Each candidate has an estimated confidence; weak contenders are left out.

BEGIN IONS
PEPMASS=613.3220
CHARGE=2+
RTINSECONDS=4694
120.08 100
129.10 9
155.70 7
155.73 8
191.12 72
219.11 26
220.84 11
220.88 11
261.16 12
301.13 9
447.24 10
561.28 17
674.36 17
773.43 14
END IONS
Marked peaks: 261.16 -> y2 | 447.24 -> y3 | 561.28 -> y4 | 674.36 -> y5 | 773.43 -> y6 | 219.11 -> b2 | 129.10 -> y1-18 | 191.12 -> a2 | 301.13 -> int NW | 120.08 -> immonium F
Potential peptides:
* AFFSVINWNK | 0.99
PTMs: none
Precursor mass error: +0.2 ppm
Matched intensity: 88%
Source protein: Superoxide dismutase [Mn] (sodA, P0A4J6)
Location: 183-192
Neutral mass: 1224.629 Da
Order taken from the database: A1-F2, F3-S4, N9-K10

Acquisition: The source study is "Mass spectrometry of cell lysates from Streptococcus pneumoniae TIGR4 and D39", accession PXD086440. Species listed for the study: Streptococcus pneumoniae TIGR4 and Streptococcus pneumoniae D39. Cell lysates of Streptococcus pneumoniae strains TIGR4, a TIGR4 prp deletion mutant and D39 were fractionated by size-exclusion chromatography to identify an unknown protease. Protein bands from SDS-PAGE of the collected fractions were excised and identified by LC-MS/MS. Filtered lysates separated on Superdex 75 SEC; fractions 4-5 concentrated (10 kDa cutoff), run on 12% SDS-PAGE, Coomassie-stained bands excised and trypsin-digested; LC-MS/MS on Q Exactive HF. Protein digestion was performed with trypsin. The instrument in this experiment was Q Exactive HF; ions were fragmented by HCD.